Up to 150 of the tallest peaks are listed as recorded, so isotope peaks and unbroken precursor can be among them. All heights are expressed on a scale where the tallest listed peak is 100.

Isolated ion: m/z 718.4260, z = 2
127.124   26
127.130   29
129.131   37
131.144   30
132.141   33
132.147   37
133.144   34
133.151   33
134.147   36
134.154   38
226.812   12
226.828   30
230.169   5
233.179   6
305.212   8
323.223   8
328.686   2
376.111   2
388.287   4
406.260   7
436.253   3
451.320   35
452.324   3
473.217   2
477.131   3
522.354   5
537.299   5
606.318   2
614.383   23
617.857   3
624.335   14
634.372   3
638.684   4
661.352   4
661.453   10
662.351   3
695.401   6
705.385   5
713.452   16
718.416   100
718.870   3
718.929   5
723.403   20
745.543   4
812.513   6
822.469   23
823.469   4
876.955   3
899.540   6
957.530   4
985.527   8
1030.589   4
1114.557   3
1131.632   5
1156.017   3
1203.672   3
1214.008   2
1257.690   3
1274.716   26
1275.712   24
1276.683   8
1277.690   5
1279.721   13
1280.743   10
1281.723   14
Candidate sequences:
1. (+304.21)-TMSVVYK(+304.21) [high, 99%]
PTMs: a TMTpro tag on the N-terminus and a TMTpro tag on K7
Calculated mass: 1434.8402 Da
Precursor error: -1.9 ppm
Backbone bonds with an ion: 6 of 6
From protein: VWFA domain-containing protein (Bd3132, Q6MIM2)
Location: 249-255
Observed mass: 1434.837 Da
Ions assigned: [(451.320, "y1"), (614.383, "y2"), (713.452, "y3"), (812.513, "y4"), (899.540, "y5"), (1030.589, "y6"), (406.260, "b1"), (537.299, "b2"), (624.335, "b3"), (723.403, "b4"), (822.469, "b5"), (985.527, "b6"), (606.318, "b3-H2O"), (705.385, "b4-H2O"), (695.401, "a4"), (305.212, "whole tag"), (127.124, "reporter ion"), (127.130, "reporter ion"), (129.131, "reporter ion"), (131.144, "reporter ion"), (132.141, "reporter ion"), (132.147, "reporter ion"), (133.144, "reporter ion"), (133.151, "reporter ion"), (134.147, "reporter ion"), (134.154, "reporter ion"), (452.324, "y1 iso1"), (823.469, "b5 iso1")]

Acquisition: Organism(s): Bdellovibrio bacteriovorus HD100. Sample conditions: strain: HD100 and K-12 MG1655; material: cell pellet; genotype: wild type; medium: Ca/HEPES buffer. Peptides were produced with trypsin as the protease. Mass spectrometer: Orbitrap Fusion Lumos.